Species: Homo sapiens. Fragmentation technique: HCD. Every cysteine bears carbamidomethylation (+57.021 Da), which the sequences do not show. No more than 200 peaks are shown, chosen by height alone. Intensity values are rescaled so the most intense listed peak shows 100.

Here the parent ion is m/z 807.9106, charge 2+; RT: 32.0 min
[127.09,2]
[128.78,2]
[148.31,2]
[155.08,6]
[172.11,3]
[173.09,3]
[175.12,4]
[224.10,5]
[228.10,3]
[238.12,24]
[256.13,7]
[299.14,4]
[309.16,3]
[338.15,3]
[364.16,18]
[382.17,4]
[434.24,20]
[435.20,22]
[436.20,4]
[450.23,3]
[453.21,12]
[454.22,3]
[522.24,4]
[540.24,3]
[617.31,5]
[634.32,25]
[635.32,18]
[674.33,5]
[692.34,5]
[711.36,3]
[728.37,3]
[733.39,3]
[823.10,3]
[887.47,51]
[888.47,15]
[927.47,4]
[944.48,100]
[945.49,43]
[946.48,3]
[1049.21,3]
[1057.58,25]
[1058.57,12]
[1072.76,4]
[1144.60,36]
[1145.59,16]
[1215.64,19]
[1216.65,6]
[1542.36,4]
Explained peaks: 127.09 [int. GP-CO] | 155.08 [int. GP] | 173.09 [int. TA] | 175.12 [y1] | 224.10 [b3-H2O] | 238.12 [int. PGT-H2O] | 256.13 [int. PGT] | 299.14 [b4] | 382.17 [b5-H2O] | 434.24 [y4] | 453.21 [b6-H2O] | 454.22 [b6-H2O+i] | 540.24 [b7-H2O] | 634.32 [y6] | 635.32 [y6+i] | 728.37 [b9] | 733.39 [y7] | 887.47 [y9] | 888.47 [y9+i] | 927.47 [y10-NH3] | 944.48 [y10] | 945.49 [y10+i] | 1057.58 [y11] | 1058.57 [y11+i] | 1144.60 [y12] | 1145.59 [y12+i] | 1215.64 [y13] | 1216.65 [y13+i]
Assignment: SGPGTASLGPGVAETGTR (confidence 0.99)
Calculated mass: 1613.8009 Da; Precursor error: +3.5 ppm; Intensity explained: 82%; Bonds covered: 10 of 17; Protein's organism: Homo sapiens; Neutral mass: 1613.807 Da